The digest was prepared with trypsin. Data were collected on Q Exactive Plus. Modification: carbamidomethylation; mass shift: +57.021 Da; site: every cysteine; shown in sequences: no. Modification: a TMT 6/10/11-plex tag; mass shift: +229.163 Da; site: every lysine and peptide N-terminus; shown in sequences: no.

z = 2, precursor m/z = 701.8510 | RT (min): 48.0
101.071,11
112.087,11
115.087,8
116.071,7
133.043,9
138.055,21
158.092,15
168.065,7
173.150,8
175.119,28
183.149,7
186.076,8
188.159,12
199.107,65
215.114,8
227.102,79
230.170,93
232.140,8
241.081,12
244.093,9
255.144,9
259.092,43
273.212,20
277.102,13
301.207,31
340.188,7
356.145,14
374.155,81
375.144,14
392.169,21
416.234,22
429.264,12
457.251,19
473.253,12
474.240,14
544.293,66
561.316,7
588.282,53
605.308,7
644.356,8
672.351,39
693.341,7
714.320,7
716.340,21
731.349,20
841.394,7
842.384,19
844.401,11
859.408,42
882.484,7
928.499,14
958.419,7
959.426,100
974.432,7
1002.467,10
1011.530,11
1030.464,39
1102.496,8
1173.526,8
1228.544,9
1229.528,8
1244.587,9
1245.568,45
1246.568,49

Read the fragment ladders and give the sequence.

The neutral mass calculated from the precursor m/z 701.8510 and charge 2+ is 1401.687 Da.

y ladder, read from the C-terminal end, beginning with water plus a proton (19.018):
y1 175.119: +156.101 = R
y2 232.140: +57.021 = G
y3 392.169: +160.029 = C(+57.02)
y(n) 731.349: +339.180 = a gap (residues unknown)
y(n) 859.408: +128.059 = Q
y(n) 974.432: +115.024 = D
y(n) 1102.496: +128.064 = Q
Between the last y ion and the whole peptide (MH+): 300.20 = A with the terminal +229.16

b-ion ladder, read starting at the N-terminus, from a single proton (1.007):
b1 301.207: +300.200 = A with the terminal +229.16
b2 429.264: +128.057 = Q
b3 544.293: +115.029 = D
b4 672.351: +128.058 = Q
b6 882.484: +210.133 = a gap that could be L/I + P
b7 1011.530: +129.046 = E
The gap from the last b ion to the whole peptide (MH+, less water) is 373.15, which corresponds to a gap (residues unknown)

Result: AQDQ(210.133 Da)ECGR, incomplete where a mass is shown.

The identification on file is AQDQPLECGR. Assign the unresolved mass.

210.133: PL, 210.137 by calculation
The peptide's calculated mass is 1401.687 Da.

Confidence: confident
Peaks accounted for:
ion	m/z
immonium Q	101.071
immonium R-NH3	112.087
immonium C(cam)	133.043
y1-NH3	158.092
y1	175.119
y2-NH3	215.114
tag ion	230.170
y2	232.140
a1	273.212
b1	301.207
internal PLE	340.188
y3-NH3	375.144
y3	392.169
b2	429.264
b3	544.293
a4	644.356
b4	672.351
precursor-NH3²⁺	693.341
y6-NH3	714.320
y6	731.349
y7-H2O	841.394
y7-NH3	842.384
y7	859.408
b6	882.484
y8	974.432
b7	1011.530
y9	1102.496